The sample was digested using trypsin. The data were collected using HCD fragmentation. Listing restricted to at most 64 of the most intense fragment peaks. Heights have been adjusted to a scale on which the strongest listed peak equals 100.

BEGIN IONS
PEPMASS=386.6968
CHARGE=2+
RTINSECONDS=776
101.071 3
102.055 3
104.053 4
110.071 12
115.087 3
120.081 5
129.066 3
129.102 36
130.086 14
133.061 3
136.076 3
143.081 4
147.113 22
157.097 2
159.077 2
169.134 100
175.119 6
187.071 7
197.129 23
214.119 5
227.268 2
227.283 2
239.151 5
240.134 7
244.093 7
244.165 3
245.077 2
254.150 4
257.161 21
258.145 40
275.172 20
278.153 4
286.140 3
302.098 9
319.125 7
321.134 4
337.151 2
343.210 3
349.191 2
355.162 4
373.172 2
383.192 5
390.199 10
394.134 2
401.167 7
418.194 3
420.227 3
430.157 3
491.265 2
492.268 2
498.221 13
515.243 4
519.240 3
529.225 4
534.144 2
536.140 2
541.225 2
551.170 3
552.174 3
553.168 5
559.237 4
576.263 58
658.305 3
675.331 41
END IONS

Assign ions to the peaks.
147.113 -> y1; 275.172 -> y2; 390.199 -> y3; 519.240 -> y4; 576.263 -> y5; 675.331 -> y6; 197.129 -> b2; 254.150 -> b3; 383.192 -> b4; 498.221 -> b5; 129.102 -> y1-H2O; 130.086 -> y1-NH3; 257.161 -> y2-H2O; 258.145 -> y2-NH3; 373.172 -> y3-NH3; 559.237 -> y5-NH3; 658.305 -> y6-NH3; 169.134 -> a2; 157.097 -> VG internal; 159.077 -> GE-CO internal; 187.071 -> GE internal; 244.093 -> DQ internal; 245.077 -> ED internal; 286.140 -> VGE internal; 302.098 -> GED internal; 401.167 -> VGED internal; 430.157 -> GEDQ internal; 101.071 -> Q immonium; 102.055 -> E immonium

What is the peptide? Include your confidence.
PVGEDQK (confident)

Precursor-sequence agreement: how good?
Theory gives m/z 386.6954; the error is then +3.6 ppm.